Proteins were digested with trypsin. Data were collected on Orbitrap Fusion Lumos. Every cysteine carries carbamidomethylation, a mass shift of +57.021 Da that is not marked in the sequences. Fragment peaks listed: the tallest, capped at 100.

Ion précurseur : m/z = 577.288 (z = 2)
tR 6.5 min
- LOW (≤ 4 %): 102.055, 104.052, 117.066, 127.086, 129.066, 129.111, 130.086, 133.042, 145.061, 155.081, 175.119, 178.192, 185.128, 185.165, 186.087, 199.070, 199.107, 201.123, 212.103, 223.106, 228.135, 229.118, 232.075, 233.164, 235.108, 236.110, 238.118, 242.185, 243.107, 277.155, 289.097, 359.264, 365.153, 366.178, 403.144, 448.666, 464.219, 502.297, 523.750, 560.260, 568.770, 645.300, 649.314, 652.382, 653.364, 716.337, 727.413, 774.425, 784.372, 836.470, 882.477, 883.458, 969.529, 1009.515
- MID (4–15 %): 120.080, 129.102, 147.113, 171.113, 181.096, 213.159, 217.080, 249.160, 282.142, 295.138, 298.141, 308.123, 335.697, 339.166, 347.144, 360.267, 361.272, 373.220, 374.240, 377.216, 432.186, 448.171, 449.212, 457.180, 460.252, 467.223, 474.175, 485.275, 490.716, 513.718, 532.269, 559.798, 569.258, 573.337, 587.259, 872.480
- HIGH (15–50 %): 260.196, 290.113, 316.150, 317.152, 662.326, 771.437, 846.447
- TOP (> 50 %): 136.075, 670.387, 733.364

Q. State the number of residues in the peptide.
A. It has 10 residues.

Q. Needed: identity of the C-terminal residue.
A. Lysine, written K.

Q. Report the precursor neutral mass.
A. The expression (m/z − 1.00728) × 2 evaluates to 1152.561 Da.

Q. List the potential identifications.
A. GSYLACQNIK (prob. 99%)

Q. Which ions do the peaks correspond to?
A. a2 at 117.066, y1-H2O at 129.102, y1-NH3 at 130.086, imm. C(cam) at 133.042, imm. Y at 136.075, b2 at 145.061, y1 at 147.113, y2-H2O at 242.185, y2 at 260.196, b3-H2O at 290.113, b3 at 308.123, y3 at 374.240, internal ACQN at 474.175, y4-NH3 at 485.275, y4 at 502.297, precursor-NH3++ at 568.770, y5-NH3 at 645.300, y5 at 662.326, y6-NH3 at 716.337, y6 at 733.364, y7 at 846.447, y8 at 1009.515

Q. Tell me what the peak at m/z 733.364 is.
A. The signal at m/z 733.364 is annotated y6: the last 6 residues (ACQNIK), charge 1+.

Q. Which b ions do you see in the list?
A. b2 and b3.

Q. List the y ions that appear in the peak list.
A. y1, y2, y3, y4, y5, y6, y7 and y8.

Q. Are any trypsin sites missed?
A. Missed sites: 0.